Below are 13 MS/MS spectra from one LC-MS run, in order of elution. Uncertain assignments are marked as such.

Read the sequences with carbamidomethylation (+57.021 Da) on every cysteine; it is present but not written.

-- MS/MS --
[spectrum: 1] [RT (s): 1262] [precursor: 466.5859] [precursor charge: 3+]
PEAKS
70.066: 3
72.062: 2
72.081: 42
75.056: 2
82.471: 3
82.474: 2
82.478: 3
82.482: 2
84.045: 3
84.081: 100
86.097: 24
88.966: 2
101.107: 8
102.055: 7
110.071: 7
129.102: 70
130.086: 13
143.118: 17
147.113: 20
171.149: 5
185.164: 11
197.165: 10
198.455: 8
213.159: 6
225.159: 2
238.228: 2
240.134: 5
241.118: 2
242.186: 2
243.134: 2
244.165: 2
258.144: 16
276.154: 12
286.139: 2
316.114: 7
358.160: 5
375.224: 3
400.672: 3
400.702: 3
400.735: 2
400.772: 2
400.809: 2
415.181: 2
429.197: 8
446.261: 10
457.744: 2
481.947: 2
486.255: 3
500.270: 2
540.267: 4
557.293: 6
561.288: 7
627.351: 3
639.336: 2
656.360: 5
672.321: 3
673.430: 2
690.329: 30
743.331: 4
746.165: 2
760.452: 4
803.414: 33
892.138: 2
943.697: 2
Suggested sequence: unidentified
Seems to contain ions of: KLEDAVEK, charge 2, m/z 466.26; its peaks: y1 at 147.113, b2 at 242.186, y2 at 276.154, y3 at 375.224, y4 at 446.261, b4 at 486.255, b5 at 557.293, y5 at 561.288, b6 at 656.360, y6 at 690.329, y7 at 803.414

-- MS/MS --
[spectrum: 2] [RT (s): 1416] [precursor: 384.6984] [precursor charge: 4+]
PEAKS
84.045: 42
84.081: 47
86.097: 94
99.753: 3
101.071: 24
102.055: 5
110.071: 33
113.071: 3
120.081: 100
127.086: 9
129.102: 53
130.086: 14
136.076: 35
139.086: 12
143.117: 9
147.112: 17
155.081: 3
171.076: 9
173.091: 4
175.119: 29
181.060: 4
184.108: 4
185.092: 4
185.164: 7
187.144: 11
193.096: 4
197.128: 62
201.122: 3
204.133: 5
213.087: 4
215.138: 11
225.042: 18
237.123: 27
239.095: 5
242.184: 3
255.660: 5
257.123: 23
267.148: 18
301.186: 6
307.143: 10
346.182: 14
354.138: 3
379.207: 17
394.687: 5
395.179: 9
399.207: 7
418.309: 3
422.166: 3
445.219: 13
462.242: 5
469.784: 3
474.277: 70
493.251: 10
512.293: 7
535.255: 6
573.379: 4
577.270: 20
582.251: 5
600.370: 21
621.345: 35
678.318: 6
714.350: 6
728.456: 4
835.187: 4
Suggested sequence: unidentified

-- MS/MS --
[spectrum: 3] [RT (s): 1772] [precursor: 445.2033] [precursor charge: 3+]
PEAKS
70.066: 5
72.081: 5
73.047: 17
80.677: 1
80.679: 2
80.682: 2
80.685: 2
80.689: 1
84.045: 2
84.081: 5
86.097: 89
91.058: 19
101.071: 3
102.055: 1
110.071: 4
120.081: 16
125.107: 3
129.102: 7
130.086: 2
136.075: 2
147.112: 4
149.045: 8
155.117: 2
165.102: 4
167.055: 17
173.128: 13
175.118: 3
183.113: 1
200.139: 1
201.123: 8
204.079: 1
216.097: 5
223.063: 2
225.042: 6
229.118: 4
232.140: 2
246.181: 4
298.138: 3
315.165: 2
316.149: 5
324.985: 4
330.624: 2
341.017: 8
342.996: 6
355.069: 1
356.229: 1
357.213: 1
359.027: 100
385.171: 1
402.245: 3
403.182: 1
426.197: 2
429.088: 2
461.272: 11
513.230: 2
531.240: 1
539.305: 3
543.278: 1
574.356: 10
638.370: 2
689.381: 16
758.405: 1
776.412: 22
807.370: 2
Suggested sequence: no confident match
Seems to contain ions of: LSDLSQVK, charge 2, m/z 445.25; its peaks: y1 at 147.112, b2 at 201.123, y2 at 246.181, b3 at 316.149, y4 at 461.272, y5 at 574.356, y6 at 689.381, y7 at 776.412

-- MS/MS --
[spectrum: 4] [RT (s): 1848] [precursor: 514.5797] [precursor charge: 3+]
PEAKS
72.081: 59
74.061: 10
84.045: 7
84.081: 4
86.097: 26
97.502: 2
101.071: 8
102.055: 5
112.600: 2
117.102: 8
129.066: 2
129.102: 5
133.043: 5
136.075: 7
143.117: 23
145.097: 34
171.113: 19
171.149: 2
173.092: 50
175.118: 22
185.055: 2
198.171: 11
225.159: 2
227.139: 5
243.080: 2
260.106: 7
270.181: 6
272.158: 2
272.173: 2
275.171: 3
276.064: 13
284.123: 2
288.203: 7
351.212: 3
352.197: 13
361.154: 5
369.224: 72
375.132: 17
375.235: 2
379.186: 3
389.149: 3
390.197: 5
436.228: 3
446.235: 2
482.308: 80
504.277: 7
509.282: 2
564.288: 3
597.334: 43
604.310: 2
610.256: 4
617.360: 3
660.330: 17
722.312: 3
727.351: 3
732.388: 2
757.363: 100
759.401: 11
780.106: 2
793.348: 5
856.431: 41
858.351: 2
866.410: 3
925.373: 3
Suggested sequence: HVSGNDEADIEISR
How sure: 50%
Not ruled out: none close
Assigned peaks: immonium V at 72.081, immonium L/I at 86.097, y1 at 175.118, immonium E-H2O at 84.045, y4 at 504.277, immonium E at 102.055, b6 at 610.256, y5 at 617.360, y3 at 375.235, y6 at 732.388
Probably co-isolated: TAVCDIPPR, charge 2, m/z 514.76; its peaks: b2 at 173.092, b3 at 272.158, y2 at 272.173, y3 at 369.224, y4 at 482.308, y5 at 597.334, y6 at 757.363, y7 at 856.431

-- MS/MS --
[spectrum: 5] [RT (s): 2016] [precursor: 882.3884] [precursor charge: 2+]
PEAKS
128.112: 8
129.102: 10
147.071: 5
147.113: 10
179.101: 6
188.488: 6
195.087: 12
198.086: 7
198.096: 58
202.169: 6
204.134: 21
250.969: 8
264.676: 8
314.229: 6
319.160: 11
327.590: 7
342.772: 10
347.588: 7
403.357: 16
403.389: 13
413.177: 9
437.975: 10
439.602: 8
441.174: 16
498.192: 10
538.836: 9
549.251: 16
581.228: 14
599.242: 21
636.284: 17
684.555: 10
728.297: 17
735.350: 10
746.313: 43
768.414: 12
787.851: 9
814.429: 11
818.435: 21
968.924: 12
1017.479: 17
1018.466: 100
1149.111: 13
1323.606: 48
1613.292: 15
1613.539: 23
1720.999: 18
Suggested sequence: no reliable match

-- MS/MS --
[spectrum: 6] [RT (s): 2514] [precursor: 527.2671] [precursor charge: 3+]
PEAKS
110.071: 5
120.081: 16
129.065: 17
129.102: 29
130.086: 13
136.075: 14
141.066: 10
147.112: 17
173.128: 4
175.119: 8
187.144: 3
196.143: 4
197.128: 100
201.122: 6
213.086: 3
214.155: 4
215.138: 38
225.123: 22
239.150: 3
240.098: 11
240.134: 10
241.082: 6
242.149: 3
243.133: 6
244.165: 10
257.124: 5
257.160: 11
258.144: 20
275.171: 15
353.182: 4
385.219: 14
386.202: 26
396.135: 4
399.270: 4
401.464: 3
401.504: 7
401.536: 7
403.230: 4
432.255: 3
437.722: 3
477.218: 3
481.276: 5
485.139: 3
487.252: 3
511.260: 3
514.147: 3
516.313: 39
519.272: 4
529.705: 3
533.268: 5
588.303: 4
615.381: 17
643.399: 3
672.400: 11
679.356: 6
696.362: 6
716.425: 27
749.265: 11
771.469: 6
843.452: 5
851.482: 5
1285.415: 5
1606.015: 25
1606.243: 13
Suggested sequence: no reliable match

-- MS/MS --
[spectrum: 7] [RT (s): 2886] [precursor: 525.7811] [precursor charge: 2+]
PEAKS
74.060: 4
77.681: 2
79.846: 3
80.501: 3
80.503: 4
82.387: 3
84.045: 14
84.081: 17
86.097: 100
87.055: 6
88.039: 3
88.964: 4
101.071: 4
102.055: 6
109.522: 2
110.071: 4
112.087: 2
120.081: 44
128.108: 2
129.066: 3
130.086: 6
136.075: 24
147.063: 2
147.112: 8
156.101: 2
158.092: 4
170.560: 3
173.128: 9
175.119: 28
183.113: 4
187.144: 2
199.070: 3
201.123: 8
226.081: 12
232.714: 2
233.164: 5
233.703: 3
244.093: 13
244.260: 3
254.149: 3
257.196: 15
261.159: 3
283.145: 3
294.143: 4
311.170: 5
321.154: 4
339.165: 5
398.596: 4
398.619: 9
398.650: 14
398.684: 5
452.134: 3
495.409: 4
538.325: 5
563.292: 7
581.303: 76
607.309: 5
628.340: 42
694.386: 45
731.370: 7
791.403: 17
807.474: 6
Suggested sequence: ENLLGSVYR
How sure: 80%
Not ruled out: none close
Assigned peaks: immonium L/I at 86.097, y5 at 581.303, y6 at 694.386, y1 at 175.119, immonium Y at 136.075, immonium E-H2O at 84.045, b2 at 244.093, b2-H2O at 226.081, y5-H2O at 563.292, y7 at 807.474, a1 at 102.055, immonium N at 87.055, b3-H2O at 339.165, y2-NH3 at 321.154, y1-NH3 at 158.092, immonium R-NH3 at 112.087

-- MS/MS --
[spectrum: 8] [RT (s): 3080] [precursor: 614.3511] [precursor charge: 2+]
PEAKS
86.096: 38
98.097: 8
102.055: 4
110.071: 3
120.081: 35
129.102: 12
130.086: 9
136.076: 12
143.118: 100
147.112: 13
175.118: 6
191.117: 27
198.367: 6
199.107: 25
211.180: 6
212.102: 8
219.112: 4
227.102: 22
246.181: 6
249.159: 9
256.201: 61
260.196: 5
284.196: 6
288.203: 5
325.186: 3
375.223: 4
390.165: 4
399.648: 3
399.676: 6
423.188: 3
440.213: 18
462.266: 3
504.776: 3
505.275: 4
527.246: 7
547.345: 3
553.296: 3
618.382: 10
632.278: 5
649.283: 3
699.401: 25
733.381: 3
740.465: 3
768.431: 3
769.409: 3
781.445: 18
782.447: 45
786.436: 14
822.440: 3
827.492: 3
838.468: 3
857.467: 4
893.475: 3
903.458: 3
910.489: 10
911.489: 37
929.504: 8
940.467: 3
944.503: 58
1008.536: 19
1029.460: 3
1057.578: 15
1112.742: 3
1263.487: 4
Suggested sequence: no peptide assigned

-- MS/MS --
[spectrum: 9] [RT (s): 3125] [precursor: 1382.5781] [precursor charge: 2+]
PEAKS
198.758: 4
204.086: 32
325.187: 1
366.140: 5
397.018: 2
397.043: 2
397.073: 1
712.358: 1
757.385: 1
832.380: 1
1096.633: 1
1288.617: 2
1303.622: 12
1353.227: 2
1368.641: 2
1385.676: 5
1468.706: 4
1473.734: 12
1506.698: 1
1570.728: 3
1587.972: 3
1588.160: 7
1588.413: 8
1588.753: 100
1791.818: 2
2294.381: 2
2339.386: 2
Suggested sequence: unidentified

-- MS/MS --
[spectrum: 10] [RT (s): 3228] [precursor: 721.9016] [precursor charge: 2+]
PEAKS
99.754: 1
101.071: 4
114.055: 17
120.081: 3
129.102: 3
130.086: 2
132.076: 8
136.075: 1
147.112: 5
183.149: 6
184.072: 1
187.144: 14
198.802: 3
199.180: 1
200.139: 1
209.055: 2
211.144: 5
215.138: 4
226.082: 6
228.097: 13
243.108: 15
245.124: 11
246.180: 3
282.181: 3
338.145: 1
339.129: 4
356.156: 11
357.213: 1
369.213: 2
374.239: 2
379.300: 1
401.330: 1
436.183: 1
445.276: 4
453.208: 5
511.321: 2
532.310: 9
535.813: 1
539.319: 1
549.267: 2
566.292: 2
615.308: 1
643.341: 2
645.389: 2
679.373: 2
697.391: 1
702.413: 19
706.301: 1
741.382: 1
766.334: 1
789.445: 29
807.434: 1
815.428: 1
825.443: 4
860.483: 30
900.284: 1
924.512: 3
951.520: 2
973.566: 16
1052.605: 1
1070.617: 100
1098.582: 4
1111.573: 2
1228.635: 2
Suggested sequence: none found

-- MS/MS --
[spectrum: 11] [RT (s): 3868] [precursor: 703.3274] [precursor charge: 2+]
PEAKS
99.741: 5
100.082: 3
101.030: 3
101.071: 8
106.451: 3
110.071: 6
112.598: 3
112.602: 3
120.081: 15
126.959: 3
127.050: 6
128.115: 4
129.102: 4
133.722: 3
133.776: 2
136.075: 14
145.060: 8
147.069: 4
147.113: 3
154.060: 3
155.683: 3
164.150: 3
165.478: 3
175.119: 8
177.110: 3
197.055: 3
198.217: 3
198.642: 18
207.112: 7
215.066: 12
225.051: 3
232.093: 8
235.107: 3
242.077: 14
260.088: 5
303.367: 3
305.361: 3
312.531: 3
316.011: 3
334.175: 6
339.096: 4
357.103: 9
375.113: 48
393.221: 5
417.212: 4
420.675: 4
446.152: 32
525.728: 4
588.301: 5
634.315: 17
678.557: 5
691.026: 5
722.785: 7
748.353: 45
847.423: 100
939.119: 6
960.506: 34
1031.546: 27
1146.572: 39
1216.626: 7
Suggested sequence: not identified

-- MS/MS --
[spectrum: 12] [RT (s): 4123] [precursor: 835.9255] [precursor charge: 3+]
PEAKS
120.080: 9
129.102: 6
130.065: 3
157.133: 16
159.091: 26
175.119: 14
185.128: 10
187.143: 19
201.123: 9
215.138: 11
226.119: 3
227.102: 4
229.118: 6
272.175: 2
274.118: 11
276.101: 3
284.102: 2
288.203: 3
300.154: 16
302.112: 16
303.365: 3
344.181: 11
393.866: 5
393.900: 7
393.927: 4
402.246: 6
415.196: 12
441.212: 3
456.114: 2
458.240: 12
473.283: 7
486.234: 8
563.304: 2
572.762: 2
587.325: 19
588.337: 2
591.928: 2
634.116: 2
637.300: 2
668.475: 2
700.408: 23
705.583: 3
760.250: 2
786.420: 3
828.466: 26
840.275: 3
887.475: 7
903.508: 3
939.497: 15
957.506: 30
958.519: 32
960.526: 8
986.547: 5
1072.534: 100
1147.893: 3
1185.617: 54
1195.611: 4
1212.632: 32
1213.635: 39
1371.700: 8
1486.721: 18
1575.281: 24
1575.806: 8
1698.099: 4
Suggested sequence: no reliable match
Seems to contain ions of: AIDWLDEQINANIR, charge 2, m/z 835.93; its peaks: y1 at 175.119, b2 at 185.128, y2 at 288.203, b3 at 300.154, y3 at 402.246, y4 at 473.283, b4 at 486.234, y5 at 587.325, y6 at 700.408, y7 at 828.466, y8 at 957.506, y9 at 1072.534, y10 at 1185.617, y11 at 1371.700, y12 at 1486.721

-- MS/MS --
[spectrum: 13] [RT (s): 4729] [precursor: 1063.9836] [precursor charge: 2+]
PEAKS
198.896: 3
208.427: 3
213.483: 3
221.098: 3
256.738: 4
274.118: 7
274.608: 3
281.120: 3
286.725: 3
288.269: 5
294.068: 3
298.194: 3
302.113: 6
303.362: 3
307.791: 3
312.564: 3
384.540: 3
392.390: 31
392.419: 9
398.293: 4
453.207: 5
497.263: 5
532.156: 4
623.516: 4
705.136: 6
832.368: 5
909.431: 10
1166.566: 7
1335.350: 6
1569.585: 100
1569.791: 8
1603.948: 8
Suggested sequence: unknown

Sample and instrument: Sampled organism(s): Schistosoma mansoni. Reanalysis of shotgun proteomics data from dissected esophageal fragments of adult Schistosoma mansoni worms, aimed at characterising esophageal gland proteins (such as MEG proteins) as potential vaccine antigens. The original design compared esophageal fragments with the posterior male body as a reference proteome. Recorded for this sample: material: esophageal fragment of adult worm; time: adult, 45 days after mouse infection. The protease here was trypsin. The mass spectrometer was Q Exactive HF.